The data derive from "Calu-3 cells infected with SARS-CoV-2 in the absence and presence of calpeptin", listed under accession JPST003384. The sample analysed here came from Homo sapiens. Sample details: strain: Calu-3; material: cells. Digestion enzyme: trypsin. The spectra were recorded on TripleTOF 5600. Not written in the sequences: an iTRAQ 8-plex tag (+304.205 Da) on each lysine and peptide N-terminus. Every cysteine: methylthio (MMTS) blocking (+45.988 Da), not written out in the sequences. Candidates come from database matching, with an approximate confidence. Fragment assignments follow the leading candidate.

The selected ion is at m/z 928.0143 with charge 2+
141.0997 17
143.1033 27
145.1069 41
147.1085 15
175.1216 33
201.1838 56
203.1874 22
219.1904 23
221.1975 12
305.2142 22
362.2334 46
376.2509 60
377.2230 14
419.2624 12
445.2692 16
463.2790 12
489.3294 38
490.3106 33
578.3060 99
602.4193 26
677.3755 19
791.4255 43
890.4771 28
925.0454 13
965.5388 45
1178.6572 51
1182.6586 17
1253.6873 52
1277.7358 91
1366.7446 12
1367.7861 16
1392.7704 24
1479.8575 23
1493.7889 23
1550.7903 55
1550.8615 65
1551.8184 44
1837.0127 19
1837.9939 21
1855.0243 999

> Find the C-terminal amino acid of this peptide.
Residue: arginine (R).

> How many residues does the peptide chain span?
14 amino acid residues.

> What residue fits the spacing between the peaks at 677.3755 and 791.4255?
A difference of 114.0500 is observed; it matches asparagine (N), residue mass 114.0429.

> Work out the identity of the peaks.
1855.0243 precursor | 578.3060 b3 | 1277.7358 y11 | 1178.6572 y10 | 362.2334 b1 | 965.5388 y8 | 791.4255 b5 | 175.1216 y1 | 890.4771 b6 | 1392.7704 y12 | 1493.7889 y13 | 305.2142 cleaved tag | 677.3755 b4 | 445.2692 b2-H2O | 463.2790 b2

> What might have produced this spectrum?
GTDVNVFNTILTTR
Reliability: confident, 99%